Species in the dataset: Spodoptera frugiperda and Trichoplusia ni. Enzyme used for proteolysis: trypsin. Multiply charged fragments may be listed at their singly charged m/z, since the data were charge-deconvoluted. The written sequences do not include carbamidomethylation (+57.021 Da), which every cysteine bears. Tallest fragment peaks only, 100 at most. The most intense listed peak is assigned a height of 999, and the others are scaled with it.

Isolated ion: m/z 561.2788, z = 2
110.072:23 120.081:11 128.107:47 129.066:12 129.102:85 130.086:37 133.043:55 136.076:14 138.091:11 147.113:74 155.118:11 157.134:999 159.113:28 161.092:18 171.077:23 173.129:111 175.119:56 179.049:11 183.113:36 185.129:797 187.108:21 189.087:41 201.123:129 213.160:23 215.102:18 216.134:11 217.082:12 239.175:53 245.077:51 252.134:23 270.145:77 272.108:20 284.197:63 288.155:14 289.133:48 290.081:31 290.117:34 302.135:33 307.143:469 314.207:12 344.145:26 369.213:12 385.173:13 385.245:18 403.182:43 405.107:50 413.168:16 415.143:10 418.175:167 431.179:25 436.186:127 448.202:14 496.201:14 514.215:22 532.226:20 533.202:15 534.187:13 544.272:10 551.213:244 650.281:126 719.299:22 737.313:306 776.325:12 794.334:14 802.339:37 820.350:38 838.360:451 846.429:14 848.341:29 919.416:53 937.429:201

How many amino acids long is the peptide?
The peptide has 10 residues.

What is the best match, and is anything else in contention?
ALVTSVDECK - almost certain

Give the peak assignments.
y1-H2O at 129.10; y1-NH3 at 130.09; imm(C(cam)) at 133.04; y1 at 147.11; a2 at 157.13; internal SV-CO at 159.11; internal TS-CO at 161.09; internal TS-H2O at 171.08; internal VT-CO at 173.13; internal VT-H2O at 183.11; b2 at 185.13; internal SV at 187.11; internal TS at 189.09; internal VT at 201.12; internal LV at 213.16; internal VD at 215.10; internal DE-CO at 217.08; internal DE at 245.08; internal VTS-H2O at 270.15; b3 at 284.20; internal VTS at 288.16; y2-H2O at 289.13; internal EC at 290.08; y2-NH3 at 290.12; internal SVD at 302.14; y2 at 307.14; internal LVT at 314.21; internal VDE at 344.15; b4 at 385.25; internal TSVD at 403.18; internal DEC at 405.11; y3-H2O at 418.18; internal SVDE at 431.18; y3 at 436.19; y4-H2O at 533.20; y4-NH3 at 534.19; y4 at 551.21; y5 at 650.28; y6-H2O at 719.30; y6 at 737.31; y7-H2O at 820.35; y7 at 838.36; y8-H2O at 919.42; y8 at 937.43

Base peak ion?
Ion: a2. m/z: 157.134. Corresponds to the first 2 residues (AL), charge 1+, minus CO.

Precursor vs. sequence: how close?
With a calculated m/z of 561.2790, the error comes to -0.3 ppm.

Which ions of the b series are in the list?
b2, b3 and b4.